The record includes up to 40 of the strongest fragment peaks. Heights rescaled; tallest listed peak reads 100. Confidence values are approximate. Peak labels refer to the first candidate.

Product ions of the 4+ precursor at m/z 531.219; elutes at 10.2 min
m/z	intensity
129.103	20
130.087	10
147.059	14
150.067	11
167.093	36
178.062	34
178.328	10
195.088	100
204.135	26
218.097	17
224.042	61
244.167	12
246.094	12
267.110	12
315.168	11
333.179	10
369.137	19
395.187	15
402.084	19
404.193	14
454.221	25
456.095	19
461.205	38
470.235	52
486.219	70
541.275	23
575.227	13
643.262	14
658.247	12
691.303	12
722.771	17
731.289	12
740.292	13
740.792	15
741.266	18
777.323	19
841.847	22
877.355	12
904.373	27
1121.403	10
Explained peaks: y1-H2O = 129.10 | y1-NH3 = 130.09 | y3²⁺ = 167.09 | b2 = 195.09 | y2 = 204.14 | int EH = 267.11 | y3-H2O = 315.17 | y3 = 333.18 | b3 = 369.14 | y7-H2O²⁺ = 395.19 | y7²⁺ = 404.19 | y11³⁺ = 461.21 | y4 = 470.24 | y5 = 541.28 | int DC(pam)RE = 575.23 | y16³⁺ = 643.26 | b11²⁺ = 658.25 | y11²⁺ = 691.30 | b12²⁺ = 722.77 | b7 = 741.27 | y13²⁺ = 777.32 | y14²⁺ = 841.85
Leading candidate: GHC(pam)AEGDC(pam)REDEHAHEGK
Confidence: near certain
Runners-up: none in contention
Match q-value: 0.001; Specificity: one end was not made by the enzyme; Order not shown by the fragments: G1-H2, G6-D7, C8-D11, G17-K18

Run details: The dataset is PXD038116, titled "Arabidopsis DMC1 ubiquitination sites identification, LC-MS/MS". The sample: organism: Arabidopsis thaliana; material: recombinant DMC1 protein purified from Escherichia coli; treatment: in vitro ubiquitination assay. The sample was digested using trypsin. Acquisition instrument: Orbitrap Fusion Lumos.